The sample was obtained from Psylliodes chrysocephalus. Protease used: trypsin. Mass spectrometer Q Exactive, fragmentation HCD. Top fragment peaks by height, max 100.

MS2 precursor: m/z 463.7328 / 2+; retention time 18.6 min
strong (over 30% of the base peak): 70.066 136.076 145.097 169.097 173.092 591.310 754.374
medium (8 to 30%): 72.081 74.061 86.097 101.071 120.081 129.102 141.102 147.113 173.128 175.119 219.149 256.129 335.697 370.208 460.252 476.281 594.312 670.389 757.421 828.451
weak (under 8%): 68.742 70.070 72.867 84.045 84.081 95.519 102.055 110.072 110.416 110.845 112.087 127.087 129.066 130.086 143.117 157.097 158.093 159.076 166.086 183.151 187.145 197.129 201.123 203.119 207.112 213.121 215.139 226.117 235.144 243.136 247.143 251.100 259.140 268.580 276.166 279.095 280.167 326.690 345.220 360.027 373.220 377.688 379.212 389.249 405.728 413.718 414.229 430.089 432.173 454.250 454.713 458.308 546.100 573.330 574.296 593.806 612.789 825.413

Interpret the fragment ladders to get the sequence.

For the precursor at m/z 463.7328 in charge state 2+, the neutral mass is 925.451 Da.

Start at 19.018 (water plus a proton) and follow the y series from the C-terminus:
y1 175.119: +156.101 = R
y2 276.166: +101.047 = T
y3 389.249: +113.083 = L/I
y4 476.281: +87.032 = S
y5 591.310: +115.029 = D
y6 754.374: +163.064 = Y
y7 825.413: +71.039 = A
Interval from the last y ion to the full peptide (MH+): 101.05 = T

Answer: the peptide is TAYDSITR, with calculated mass 925.451 Da. Note that the steps do not separate L from I.

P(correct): 99%
Peak labels:
175.119 y1 +R
276.166 y2 +T
389.249 y3 +I
476.281 y4 +S
591.310 y5 +D
754.374 y6 +Y
377.688 y6^2
825.413 y7 +A
173.092 b2 +TA
158.093 y1-NH3
259.140 y2-NH3
74.061 a1
145.097 a2
173.128 internal SI-CO
187.145 internal IT-CO
197.129 internal IT-H2O
201.123 internal SI
215.139 internal IT
251.100 internal YD-CO
279.095 internal YD
86.097 immonium L/I
112.087 immonium R-NH3
136.076 immonium Y